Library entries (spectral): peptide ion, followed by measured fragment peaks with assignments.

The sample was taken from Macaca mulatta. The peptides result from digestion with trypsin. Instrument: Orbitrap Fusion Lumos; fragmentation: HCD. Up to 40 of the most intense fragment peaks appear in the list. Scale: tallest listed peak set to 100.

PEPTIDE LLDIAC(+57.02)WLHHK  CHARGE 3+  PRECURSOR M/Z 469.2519
129.102,8[y1-H2O]  136.076,9  136.251,6  141.291,6  178.211,100
182.430,8  199.181,40[a2]  201.123,36  229.118,27  245.077,12
284.172,13[y2]  323.679,11  421.229,9[y3]  451.192,9  457.367,8
476.736,13  590.292,21[y9^2+]  717.940,10  720.400,14[y5]  880.418,16[y6]
951.459,23[y7]
Chance of being right: 0.99